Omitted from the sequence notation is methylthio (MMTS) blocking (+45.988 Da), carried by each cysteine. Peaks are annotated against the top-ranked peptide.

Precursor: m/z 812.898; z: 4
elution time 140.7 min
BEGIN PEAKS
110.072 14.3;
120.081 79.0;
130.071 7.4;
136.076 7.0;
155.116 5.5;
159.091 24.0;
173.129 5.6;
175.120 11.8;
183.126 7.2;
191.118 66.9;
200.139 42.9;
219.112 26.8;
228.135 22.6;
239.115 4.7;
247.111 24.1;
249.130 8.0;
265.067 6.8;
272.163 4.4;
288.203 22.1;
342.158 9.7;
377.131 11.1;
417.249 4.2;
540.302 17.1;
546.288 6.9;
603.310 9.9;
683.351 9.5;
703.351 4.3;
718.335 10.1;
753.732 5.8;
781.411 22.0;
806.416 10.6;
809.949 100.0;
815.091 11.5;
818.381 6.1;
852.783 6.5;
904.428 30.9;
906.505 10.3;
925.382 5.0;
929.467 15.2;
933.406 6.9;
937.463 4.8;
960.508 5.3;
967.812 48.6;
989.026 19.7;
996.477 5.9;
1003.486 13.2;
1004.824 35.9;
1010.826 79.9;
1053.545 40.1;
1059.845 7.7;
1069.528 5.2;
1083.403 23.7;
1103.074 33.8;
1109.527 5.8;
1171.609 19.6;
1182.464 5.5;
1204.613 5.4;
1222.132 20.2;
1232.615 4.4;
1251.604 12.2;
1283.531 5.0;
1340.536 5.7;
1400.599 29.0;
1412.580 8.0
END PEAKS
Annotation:
809.949 y13^2
1010.826 y26^3
120.081 imm. F
191.118 a2
967.812 y25^3
1053.545 y18^2
1103.074 y19^2
219.112 b2
288.203 y2
781.411 y20^3
1222.132 y21^2
989.026 y17^2
1171.609 y20^2
540.302 y13^3
929.467 y24^3
110.072 imm. H
175.120 y1
815.091 y21^3
683.351 y5
1059.845 y27^3
546.288 y4
852.783 y22^3
818.381 b22^3
960.508 y16^2
239.115 int(TH)
417.249 y3
Proposed peptide: AFEDDDITHVEGSVDPVRDIEIIHEELR 0.99
Modifications: none; Theoretical neutral mass: 3247.5633 Da; Backbone bonds with an ion: 18 of 27; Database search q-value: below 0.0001; Protein's organism: Gallus gallus; Precursor neutral mass: 3247.563 Da; Order not fixed by the main ion series: S13-D15, P16-I22

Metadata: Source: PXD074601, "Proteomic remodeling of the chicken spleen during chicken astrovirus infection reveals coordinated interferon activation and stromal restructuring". Organism of origin: Gallus gallus. Recorded for this sample: strain: specific-pathogen-free White Leghorn; material: spleen; time: 4 days post-infection. Enzyme used for proteolysis: trypsin. The instrument was Q Exactive.